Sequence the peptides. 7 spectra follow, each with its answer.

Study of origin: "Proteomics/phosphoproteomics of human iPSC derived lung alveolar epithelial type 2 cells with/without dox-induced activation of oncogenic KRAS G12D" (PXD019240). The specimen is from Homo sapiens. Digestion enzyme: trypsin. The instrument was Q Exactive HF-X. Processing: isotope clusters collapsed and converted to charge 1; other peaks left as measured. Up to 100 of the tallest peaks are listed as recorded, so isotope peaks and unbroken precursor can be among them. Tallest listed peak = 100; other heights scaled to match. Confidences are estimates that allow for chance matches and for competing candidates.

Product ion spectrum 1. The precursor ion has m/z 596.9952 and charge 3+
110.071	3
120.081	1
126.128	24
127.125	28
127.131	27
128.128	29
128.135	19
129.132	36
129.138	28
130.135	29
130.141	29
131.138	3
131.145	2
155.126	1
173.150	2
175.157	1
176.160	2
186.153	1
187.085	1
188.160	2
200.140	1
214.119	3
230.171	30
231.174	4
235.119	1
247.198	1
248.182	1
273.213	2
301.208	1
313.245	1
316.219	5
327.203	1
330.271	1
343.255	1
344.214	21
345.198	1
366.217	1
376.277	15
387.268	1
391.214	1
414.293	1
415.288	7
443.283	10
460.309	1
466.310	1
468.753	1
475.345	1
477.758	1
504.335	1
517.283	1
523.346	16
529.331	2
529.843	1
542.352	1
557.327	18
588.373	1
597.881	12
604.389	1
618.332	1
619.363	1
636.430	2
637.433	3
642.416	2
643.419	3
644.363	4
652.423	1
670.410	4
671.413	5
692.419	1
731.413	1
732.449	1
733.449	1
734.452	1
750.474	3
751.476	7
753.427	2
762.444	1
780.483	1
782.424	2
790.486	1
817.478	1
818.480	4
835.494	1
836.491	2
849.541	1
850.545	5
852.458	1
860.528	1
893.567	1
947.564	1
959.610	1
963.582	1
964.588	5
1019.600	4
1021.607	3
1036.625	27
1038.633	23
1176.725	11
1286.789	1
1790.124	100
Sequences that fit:
  [TMT6plex]-LWDHATMTEVK[TMT6plex]: highly likely
Peaks accounted for: y(1)+ at 376.277, y(2)+ at 475.345, y(3)+ at 604.389, b(1)+ at 343.255, b(2)+ at 529.331, b(3)+ at 644.363, b(4)++ at 391.214, b(5)+ at 852.458, y(4)-H2O++ at 344.214, immonium H at 110.071, whole tag at 230.171, reporter at 126.128, reporter at 127.125, reporter at 127.131, reporter at 128.128, reporter at 128.135, reporter at 129.132, reporter at 129.138, reporter at 130.135, reporter at 130.141, reporter at 131.138, reporter at 131.145, whole tag isotope at 231.174

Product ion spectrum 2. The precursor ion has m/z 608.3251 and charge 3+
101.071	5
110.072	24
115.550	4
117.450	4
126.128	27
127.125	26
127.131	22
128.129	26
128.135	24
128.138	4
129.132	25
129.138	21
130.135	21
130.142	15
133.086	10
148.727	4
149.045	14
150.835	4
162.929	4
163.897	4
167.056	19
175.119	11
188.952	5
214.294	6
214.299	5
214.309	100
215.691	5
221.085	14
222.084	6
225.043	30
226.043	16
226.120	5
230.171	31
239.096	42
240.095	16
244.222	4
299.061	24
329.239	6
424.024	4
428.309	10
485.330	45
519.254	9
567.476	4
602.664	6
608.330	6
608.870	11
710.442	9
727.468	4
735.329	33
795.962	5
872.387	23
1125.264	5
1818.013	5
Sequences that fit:
  [TMT6plex]-VVGPQQLHSETNER: almost certain
Peaks accounted for: y(1)+ at 175.119, y(4)+ at 519.254, y(6)+ at 735.329, y(7)+ at 872.387, b(1)+ at 329.239, b(2)+ at 428.309, b(3)+ at 485.330, b(5)+ at 710.442, precursor+++ at 608.330, immonium Q at 101.071, immonium H at 110.072, whole tag at 230.171, reporter at 126.128, reporter at 127.125, reporter at 127.131, reporter at 128.129, reporter at 128.135, reporter at 128.138, reporter at 129.132, reporter at 129.138, reporter at 130.135, reporter at 130.142

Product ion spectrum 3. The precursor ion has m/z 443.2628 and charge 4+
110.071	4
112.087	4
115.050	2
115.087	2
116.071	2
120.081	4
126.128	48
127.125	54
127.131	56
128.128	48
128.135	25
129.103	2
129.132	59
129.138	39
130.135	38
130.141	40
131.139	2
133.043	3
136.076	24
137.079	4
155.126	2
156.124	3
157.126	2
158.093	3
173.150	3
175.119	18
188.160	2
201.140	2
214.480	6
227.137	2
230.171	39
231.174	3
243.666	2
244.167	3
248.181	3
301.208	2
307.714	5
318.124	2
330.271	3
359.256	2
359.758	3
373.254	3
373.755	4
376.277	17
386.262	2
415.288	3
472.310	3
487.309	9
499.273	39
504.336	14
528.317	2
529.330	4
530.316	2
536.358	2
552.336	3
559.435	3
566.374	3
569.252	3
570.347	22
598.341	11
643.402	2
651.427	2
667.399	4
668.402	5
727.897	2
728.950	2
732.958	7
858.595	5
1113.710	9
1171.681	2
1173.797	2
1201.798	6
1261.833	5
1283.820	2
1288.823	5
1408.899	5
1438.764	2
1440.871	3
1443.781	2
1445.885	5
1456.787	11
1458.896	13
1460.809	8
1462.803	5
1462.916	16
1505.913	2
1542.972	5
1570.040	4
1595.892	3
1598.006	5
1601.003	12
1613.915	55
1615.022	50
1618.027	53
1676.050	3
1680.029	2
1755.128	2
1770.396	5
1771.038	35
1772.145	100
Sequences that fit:
  [TMT6plex]-K[TMT6plex]K[TMT6plex]QESFC[Carbamidomethyl]R: highly likely
Peaks accounted for: y(1)+ at 175.119, y(4)+ at 569.252, b(4)+ at 1201.798, b(5)+ at 1288.823, y(1)-NH3+ at 158.093, y(2)-NH3+ at 318.124, a(1)+ at 559.435, a(4)+ at 1173.797, immonium R-NH3 at 112.087, immonium F at 120.081, immonium C(cam) at 133.043, whole tag at 230.171, reporter at 126.128, reporter at 127.125, reporter at 127.131, reporter at 128.128, reporter at 128.135, reporter at 129.132, reporter at 129.138, reporter at 130.135, reporter at 130.141, reporter at 131.139, whole tag isotope at 231.174

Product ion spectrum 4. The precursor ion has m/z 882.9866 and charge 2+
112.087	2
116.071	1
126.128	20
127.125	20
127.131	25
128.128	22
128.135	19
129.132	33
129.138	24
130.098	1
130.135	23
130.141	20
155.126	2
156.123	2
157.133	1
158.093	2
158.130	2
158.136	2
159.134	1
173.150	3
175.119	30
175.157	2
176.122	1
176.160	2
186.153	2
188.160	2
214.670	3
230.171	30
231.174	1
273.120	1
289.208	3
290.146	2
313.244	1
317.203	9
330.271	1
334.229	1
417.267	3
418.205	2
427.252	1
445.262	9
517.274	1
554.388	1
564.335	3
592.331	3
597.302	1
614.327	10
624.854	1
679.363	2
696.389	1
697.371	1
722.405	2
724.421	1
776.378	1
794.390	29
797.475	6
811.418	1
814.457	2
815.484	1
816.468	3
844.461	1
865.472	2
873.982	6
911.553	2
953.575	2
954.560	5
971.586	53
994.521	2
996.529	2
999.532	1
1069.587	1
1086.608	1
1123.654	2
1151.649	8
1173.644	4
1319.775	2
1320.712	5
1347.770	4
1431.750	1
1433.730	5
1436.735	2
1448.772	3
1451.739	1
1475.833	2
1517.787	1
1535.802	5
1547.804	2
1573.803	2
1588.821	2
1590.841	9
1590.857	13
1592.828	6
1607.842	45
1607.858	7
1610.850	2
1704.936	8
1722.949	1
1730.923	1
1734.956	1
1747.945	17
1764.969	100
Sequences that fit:
  [TMT6plex]-SQFSDK[TMT6plex]PVQDR: almost certain
Peaks accounted for: y(1)+ at 175.119, y(2)+ at 290.146, y(3)+ at 418.205, y(4)+ at 517.274, y(5)+ at 614.327, y(6)+ at 971.586, y(7)+ at 1086.608, y(8)+ at 1173.644, y(9)+ at 1320.712, y(10)+ at 1448.772, b(1)+ at 317.203, b(2)+ at 445.262, b(3)+ at 592.331, b(4)+ at 679.363, b(5)+ at 794.390, b(6)+ at 1151.649, b(7)++ at 624.854, b(8)+ at 1347.770, b(9)+ at 1475.833, b(10)+ at 1590.857, y(1)-NH3+ at 158.093, y(2)-NH3+ at 273.120, y(5)-NH3+ at 597.302, y(6)-H2O+ at 953.575, y(6)-NH3+ at 954.560, y(7)-NH3+ at 1069.587, y(10)-NH3+ at 1431.750, b(2)-H2O+ at 427.252, b(5)-H2O+ at 776.378, a(1)+ at 289.208, a(2)+ at 417.267, a(3)+ at 564.335, a(6)+ at 1123.654, a(8)+ at 1319.775, precursor-H2O++ at 873.982, precursor+ at 1764.969, internal-K[TMT6plex]PV at 554.388, immonium R-NH3 at 112.087, whole tag at 230.171, reporter at 126.128, reporter at 127.125, reporter at 127.131, reporter at 128.128, reporter at 128.135, reporter at 129.132, reporter at 129.138, reporter at 130.135, reporter at 130.141, y(1)+ isotope at 176.122, whole tag isotope at 231.174

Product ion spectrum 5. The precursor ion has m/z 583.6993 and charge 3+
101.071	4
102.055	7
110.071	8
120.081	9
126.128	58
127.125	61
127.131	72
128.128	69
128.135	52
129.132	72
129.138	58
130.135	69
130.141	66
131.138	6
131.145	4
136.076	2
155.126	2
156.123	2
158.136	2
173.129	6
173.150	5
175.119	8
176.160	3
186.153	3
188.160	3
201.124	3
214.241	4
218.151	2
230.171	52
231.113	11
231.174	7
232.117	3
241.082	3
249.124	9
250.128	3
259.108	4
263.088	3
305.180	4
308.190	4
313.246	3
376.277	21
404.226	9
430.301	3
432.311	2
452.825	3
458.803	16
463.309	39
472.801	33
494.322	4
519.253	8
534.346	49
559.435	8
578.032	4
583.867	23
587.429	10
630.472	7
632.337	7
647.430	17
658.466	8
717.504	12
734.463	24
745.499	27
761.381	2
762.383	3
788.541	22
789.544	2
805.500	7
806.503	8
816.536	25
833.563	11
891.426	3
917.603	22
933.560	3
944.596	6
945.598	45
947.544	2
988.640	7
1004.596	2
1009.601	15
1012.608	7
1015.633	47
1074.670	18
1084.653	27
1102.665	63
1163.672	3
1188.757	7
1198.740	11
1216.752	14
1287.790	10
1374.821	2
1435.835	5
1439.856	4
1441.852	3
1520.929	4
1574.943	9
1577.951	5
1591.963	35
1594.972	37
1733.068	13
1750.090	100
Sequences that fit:
  [TMT6plex]-K[TMT6plex]ASAQASLASK[TMT6plex]: almost certain
Peaks accounted for: y(1)+ at 376.277, y(2)+ at 463.309, y(3)+ at 534.346, y(4)+ at 647.430, y(5)+ at 734.463, y(6)+ at 805.500, y(7)+ at 933.560, y(8)+ at 1004.596, b(1)+ at 587.429, b(2)+ at 658.466, b(3)+ at 745.499, b(4)+ at 816.536, b(5)+ at 944.596, b(5)++ at 472.801, b(6)+ at 1015.633, b(7)+ at 1102.665, b(7)-H2O+ at 1084.653, a(1)+ at 559.435, a(2)+ at 630.472, a(3)+ at 717.504, a(4)+ at 788.541, a(7)+ at 1074.670, internal-SL-CO at 173.129, internal-SL at 201.124, immonium Q at 101.071, whole tag at 230.171, reporter at 126.128, reporter at 127.125, reporter at 127.131, reporter at 128.128, reporter at 128.135, reporter at 129.132, reporter at 129.138, reporter at 130.135, reporter at 130.141, reporter at 131.138, reporter at 131.145, whole tag isotope at 231.174, a(4)+ isotope at 789.544

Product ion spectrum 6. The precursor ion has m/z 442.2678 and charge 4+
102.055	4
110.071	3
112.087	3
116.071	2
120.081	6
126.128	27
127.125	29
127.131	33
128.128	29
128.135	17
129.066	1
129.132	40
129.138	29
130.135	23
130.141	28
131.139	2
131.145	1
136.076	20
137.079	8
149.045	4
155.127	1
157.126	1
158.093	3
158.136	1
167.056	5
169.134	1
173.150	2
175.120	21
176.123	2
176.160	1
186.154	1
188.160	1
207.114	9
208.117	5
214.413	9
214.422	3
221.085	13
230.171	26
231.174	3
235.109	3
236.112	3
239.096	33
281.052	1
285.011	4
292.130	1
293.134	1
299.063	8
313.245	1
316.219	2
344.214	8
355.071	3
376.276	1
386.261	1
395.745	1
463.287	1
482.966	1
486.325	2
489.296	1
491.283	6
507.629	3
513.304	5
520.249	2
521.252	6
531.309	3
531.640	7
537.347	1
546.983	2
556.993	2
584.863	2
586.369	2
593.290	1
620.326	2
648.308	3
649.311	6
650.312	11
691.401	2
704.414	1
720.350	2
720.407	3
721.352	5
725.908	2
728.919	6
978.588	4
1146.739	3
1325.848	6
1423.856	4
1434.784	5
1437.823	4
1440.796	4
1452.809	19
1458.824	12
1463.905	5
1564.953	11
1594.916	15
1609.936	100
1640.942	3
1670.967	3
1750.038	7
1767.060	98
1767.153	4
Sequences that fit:
  [TMT6plex]-NFEK[TMT6plex]QK[TMT6plex]ER: highly likely
Peaks accounted for: y(1)+ at 175.120, y(5)+ at 1146.739, b(1)+ at 344.214, b(2)+ at 491.283, b(3)+ at 620.326, b(4)++ at 489.296, y(1)-NH3+ at 158.093, a(1)+ at 316.219, a(2)+ at 463.287, immonium E at 102.055, immonium R-NH3 at 112.087, immonium F at 120.081, whole tag at 230.171, reporter at 126.128, reporter at 127.125, reporter at 127.131, reporter at 128.128, reporter at 128.135, reporter at 129.132, reporter at 129.138, reporter at 130.135, reporter at 130.141, reporter at 131.139, reporter at 131.145, y(1)+ isotope at 176.123, whole tag isotope at 231.174

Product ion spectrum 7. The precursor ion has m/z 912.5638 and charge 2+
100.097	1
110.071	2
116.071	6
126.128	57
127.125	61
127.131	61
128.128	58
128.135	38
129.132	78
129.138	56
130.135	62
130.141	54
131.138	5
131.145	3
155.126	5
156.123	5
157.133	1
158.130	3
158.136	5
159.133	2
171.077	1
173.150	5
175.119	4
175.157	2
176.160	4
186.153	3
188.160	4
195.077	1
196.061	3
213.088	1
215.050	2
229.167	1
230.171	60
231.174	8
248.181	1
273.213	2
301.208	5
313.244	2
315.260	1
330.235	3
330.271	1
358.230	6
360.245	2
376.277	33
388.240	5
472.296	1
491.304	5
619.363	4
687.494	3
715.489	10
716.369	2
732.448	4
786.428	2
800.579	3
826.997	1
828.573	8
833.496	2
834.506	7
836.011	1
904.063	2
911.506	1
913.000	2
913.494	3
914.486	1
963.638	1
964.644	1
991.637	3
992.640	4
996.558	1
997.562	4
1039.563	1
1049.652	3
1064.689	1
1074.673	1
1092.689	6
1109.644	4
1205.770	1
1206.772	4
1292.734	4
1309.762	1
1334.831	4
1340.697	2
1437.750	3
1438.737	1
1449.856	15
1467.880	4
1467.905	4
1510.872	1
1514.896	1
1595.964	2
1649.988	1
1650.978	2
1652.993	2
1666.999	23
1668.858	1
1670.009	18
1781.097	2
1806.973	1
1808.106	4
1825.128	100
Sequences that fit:
  [TMT6plex]-QK[TMT6plex]LYTLQDK[TMT6plex]: almost certain
Peaks accounted for: y(1)+ at 376.277, y(2)+ at 491.304, y(3)+ at 619.363, y(4)+ at 732.448, y(5)+ at 833.496, y(6)+ at 996.558, y(7)+ at 1109.644, b(1)+ at 358.230, b(2)+ at 715.489, b(3)+ at 828.573, b(4)+ at 991.637, b(5)+ at 1092.689, b(6)+ at 1205.770, b(5)-H2O+ at 1074.673, a(1)+ at 330.235, a(2)+ at 687.494, a(3)+ at 800.579, a(4)+ at 963.638, a(5)+ at 1064.689, whole tag at 230.171, reporter at 126.128, reporter at 127.125, reporter at 127.131, reporter at 128.128, reporter at 128.135, reporter at 129.132, reporter at 129.138, reporter at 130.135, reporter at 130.141, reporter at 131.138, reporter at 131.145, whole tag isotope at 231.174